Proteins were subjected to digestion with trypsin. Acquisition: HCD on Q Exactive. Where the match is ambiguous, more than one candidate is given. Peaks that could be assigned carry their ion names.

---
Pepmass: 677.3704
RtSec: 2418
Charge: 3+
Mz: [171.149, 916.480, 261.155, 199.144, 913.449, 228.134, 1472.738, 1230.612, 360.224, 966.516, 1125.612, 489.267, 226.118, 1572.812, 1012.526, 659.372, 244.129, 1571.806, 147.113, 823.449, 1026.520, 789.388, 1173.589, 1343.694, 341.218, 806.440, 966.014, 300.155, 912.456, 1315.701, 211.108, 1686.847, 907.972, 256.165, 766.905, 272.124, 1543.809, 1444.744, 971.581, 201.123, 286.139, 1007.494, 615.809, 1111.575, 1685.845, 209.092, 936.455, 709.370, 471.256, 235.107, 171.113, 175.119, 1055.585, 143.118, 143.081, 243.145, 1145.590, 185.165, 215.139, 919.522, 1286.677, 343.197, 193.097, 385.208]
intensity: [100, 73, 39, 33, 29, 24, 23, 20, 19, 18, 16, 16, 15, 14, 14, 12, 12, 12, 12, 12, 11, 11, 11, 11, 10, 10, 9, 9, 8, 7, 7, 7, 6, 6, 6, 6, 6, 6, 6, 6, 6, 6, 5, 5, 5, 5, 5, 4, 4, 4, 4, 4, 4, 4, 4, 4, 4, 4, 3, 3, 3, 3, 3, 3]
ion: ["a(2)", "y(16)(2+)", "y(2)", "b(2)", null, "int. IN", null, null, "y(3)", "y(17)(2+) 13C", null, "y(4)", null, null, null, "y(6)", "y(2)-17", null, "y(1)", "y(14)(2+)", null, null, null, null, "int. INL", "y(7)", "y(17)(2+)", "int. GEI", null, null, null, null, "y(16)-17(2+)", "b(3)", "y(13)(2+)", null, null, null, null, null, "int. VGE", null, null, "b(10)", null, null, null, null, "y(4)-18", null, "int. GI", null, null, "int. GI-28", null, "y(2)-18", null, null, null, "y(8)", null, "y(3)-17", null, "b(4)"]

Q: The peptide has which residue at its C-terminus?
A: Lysine (K)

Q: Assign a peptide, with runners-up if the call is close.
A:
1. VVGEINLRDDIFGIEVNK, probability 99%